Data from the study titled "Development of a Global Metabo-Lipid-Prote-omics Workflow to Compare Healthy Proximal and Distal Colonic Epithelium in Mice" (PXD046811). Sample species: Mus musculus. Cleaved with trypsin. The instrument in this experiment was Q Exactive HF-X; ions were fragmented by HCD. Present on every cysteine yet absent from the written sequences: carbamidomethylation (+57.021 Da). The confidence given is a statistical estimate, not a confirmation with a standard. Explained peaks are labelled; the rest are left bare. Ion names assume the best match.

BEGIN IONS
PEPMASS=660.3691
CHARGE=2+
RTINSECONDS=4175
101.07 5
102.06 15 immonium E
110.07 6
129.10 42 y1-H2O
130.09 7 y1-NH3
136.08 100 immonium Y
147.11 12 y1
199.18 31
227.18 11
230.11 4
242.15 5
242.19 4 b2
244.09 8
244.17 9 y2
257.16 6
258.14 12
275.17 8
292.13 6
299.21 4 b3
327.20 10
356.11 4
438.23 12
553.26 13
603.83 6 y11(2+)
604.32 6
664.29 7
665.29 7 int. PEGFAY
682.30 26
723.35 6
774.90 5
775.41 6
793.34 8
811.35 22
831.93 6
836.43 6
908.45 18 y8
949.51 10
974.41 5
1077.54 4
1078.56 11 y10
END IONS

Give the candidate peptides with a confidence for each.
{"IKGLPEGFAYPK": "90%"}
Likely co-fragmented peptide: LLTQHENIKNEIDNYEEDYQK, 4+, precursor 659.82. Ions: 227.18 is b2, 275.17 is y2, 438.23 is y3, 553.26 is y4, 682.30 is y5, 811.35 is y6, 836.43 is b7, 949.51 is b8, 974.41 is y7